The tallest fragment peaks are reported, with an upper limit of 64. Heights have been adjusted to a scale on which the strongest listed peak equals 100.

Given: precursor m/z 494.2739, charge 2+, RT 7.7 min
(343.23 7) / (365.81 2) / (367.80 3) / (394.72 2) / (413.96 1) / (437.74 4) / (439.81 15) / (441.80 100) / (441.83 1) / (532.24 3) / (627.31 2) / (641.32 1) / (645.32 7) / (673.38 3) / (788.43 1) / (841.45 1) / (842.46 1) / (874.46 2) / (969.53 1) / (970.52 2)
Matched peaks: 343.23: y3 +PVK; 673.38: y6 +SKD; 874.46: y8 +SN; 437.74: y8^2+; 645.32: b6; 841.45: b8 +PV; 627.31: b6-H2O; 842.46: b8 isotope
Likeliest peptide: LSNSKDPVK, highly likely, 90%
Mods: none
Molecular formula: C42H74N12O15
Calculated monoisotopic mass: 986.5397 Da
Mass error: -6.5 ppm
Share of listed intensity explained: 17%
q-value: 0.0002
From protein: Organic solvent tolerance-like N-terminal domain-containing protein (BruAb1_0152, Q57FM0)
Protein positions: 38-46
Organism: Brucella abortus
Observed mass: 986.533 Da
Order not fixed by the main ion series: S2-N3, S4-D6, P7-V8

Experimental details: The sample originates from Brucella abortus. Conditions of this sample: material: cell lysate; extract: Strep-tag affinity pull-down of MpcA (MagStrep XT beads). The protease here was trypsin. Instrument used: timsTOF Pro.